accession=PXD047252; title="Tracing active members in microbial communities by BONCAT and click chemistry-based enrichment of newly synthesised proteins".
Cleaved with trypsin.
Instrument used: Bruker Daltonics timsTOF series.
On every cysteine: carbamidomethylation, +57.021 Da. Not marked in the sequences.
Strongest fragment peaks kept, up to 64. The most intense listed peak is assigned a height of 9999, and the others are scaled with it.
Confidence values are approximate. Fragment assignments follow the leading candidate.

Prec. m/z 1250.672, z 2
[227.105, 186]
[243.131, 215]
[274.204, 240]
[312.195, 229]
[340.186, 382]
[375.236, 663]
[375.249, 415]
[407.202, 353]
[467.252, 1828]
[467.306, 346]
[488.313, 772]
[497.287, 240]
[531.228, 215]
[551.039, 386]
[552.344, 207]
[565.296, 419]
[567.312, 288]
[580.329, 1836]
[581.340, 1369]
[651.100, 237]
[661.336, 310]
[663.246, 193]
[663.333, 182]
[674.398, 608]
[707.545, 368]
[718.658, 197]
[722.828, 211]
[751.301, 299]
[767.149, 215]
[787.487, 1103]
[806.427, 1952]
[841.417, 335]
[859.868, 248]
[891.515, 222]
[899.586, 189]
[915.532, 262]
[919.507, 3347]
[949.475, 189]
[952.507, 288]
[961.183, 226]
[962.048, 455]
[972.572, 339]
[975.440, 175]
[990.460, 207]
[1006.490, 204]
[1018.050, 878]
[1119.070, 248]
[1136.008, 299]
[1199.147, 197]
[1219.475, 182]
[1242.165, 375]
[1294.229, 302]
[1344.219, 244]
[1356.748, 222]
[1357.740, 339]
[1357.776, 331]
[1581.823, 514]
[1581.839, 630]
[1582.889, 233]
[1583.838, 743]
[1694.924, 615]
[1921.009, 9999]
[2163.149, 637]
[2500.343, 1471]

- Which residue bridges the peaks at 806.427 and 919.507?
  Difference 113.080, in line with leucine or isoleucine (L/I) (residue mass 113.084).

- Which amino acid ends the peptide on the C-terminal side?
  Arginine (R)

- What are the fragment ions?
  int. PE 227.105; int. ELP 340.186; y3 375.236; b4 467.252; y4 488.313; a5 552.344; int. PELPQ 565.296; b5 580.329; y5 674.398; y6 787.487; b7 806.427; a8 891.515; y7 915.532; b8 919.507; y17-NH3++ 952.507; y8 972.572; precursor-NH3++ 1242.165; y12 1356.748; y12 13C 1357.740; y14 1581.839; y15 1694.924; y17 1921.009; y19 2163.149; precursor 2500.343

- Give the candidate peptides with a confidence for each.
  [Gln->pyro-Glu]-QLIELPELPQPESAGQLWLTVR
Match probability: 0.99
Could also be: none in contention

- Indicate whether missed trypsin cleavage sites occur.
  Zero.

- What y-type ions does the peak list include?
  y3, y4, y5, y6, y7, y8, y12, y14, y15, y17 and y19.